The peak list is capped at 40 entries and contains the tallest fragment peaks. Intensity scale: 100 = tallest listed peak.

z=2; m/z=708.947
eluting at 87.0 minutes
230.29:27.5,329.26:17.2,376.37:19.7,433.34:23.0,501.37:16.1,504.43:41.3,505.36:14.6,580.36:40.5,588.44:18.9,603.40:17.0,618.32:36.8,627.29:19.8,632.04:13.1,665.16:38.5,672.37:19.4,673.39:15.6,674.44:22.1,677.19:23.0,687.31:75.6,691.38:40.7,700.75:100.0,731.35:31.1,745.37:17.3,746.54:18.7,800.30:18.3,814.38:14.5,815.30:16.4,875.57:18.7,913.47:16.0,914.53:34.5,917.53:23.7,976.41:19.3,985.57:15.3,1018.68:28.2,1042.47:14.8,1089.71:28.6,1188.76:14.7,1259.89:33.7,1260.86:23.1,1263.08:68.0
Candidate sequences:
  (+229.16)-VLTEAAVAGK(+229.16): secure
Mods: a TMT 6/10/11-plex tag on the N-terminus and a TMT 6/10/11-plex tag on K10
Elemental formula: C58[13C]8H115N13[15N]2O18
Monoisotopic mass: 1415.8754 Da
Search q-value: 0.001
Precursor neutral mass: 1415.879 Da
Order not shown by the fragments: L2-E4
Labelled peaks: 329.26 [b1+], 376.37 [y1+], 433.34 [y2+], 504.43 [y3+], 505.36 [y3+ M+1], 603.40 [y4+], 672.37 [b4+], 674.44 [y5+], 745.37 [y6+], 814.38 [b6+], 913.47 [b7+]

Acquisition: The proteins underwent trypsin digestion. MS2 spectra: CID, acquired on Orbitrap Fusion Lumos. Fragment masses are of low resolution, good to about 0.5 m/z.